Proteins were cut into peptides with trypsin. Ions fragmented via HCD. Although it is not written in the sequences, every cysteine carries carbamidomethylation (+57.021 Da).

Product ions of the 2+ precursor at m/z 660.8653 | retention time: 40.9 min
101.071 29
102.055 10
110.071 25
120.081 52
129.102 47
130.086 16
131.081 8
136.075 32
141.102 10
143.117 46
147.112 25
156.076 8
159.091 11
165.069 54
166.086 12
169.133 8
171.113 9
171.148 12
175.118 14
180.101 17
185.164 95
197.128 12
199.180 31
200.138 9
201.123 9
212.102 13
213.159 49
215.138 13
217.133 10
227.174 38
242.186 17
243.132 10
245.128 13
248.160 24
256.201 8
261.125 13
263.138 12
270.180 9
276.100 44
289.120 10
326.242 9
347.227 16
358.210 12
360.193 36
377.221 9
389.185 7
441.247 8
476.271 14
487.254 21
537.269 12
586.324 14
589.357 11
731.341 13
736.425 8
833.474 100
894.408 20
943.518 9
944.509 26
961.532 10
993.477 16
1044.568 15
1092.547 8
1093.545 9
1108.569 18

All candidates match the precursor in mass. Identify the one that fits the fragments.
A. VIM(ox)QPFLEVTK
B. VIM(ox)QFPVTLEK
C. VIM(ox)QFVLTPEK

A. Matched b and y ion counts: 11 for A, 7 for B and 6 for C.

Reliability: near certain, 99%
Fragment ions:
y1: 147.112
y2: 248.160
y3: 347.227
y4: 476.271
y5: 589.357
y6: 736.425
y7: 833.474
y8: 961.532
y9: 1108.569
b2: 213.159
b3: 360.193
y1-H2O: 129.102
y1-NH3: 130.086
y8-H2O: 943.518
y8-NH3: 944.509
y9-CH4SO: 1044.568
a2: 185.164
internal PFL: 358.210
internal IM(ox)Q: 389.185
internal PFLE: 487.254
internal PFLEV: 586.324
imm(Q): 101.071
imm(E): 102.055
imm(F): 120.081